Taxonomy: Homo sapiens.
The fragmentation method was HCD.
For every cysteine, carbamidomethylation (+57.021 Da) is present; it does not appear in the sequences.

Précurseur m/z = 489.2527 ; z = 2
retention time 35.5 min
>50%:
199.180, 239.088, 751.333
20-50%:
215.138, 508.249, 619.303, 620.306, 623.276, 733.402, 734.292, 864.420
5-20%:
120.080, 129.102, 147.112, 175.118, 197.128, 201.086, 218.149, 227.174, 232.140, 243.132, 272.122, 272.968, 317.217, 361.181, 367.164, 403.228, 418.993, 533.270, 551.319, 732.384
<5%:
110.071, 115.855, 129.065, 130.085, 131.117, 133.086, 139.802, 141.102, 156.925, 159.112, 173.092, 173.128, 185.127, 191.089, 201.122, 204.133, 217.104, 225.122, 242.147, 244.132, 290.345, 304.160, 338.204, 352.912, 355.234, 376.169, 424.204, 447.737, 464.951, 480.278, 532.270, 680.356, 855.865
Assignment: ILQDFEGR [near certain]
Error: -7.1 ppm
Share of listed intensity explained: 41%
Species: Homo sapiens
Fragment assignments:
120.080: Imm-F
175.118: y1
199.180: a2
227.174: b2
232.140: y2
242.147: LQ internal
338.204: b3-17
355.234: b3
361.181: y3
367.164: y6-18^2+
376.169: y6^2+
424.204: y7-17^2+
508.249: y4
623.276: y5
751.333: y6
864.420: y7